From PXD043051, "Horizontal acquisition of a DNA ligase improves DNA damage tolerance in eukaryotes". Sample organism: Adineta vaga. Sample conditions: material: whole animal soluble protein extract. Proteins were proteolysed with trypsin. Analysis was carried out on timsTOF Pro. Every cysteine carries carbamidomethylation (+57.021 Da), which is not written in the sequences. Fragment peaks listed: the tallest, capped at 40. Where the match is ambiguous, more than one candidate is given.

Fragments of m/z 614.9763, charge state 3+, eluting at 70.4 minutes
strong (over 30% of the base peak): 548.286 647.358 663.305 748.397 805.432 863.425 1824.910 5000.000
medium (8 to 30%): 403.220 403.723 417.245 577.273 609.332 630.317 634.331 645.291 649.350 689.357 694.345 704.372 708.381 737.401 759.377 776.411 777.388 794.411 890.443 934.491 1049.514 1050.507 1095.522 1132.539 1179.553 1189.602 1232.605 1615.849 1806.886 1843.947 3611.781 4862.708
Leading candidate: QTNLHSLWDTVMIER [90%]
Molecular formula: C80H127N23O25S; Explained intensity: 48%; Cleavages seen: 6 of 14; Measured neutral mass: 1841.907 Da
What each peak is: {"y3 +IER": 417.245, "y4 +M": 548.286, "y5 +V": 647.358, "y6 +T": 748.397, "y7 +D": 863.425, "y8 +W": 1049.514, "b7": 794.411, "b9 +WD": 1095.522, "y5-NH3": 630.317, "y10-NH3": 1232.605, "b5-NH3": 577.273, "b7-H2O": 776.411, "b7-NH3": 777.388, "b10-NH3": 1179.553}